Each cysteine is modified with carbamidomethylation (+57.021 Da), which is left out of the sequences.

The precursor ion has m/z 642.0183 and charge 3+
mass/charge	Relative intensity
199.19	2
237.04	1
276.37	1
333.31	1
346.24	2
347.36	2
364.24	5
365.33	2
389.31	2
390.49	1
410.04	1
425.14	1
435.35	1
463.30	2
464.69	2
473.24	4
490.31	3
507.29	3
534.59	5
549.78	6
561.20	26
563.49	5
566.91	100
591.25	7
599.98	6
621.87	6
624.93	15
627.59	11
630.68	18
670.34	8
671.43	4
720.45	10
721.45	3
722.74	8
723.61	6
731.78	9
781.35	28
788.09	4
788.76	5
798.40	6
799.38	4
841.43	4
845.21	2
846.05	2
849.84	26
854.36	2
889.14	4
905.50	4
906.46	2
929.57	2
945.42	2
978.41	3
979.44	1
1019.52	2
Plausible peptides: {"LIHVQKWNGQETTLTR": "high"}
Backbone bonds with an ion: 5 of 15 | Residues whose order the peaks leave open: Q5-Q10, E11-T12, T13-R16
Assigned peaks:
| m/z | ion |
|---|---|
| 346.24 | b3-18 |
| 364.24 | b3 |
| 365.33 | b3 isotope |
| 463.30 | b4 |
| 490.31 | y4 |
| 566.91 | y14(3+) |
| 720.45 | y6 |
| 721.45 | y6 isotope |
| 722.74 | y12-18(2+) or y12-17(2+) |
| 731.78 | y12(2+) |
| 781.35 | y13(2+) |
| 849.84 | y14(2+) |

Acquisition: The proteins had been digested by trypsin. Fragments were measured at unit resolution, so match them within 0.5 m/z.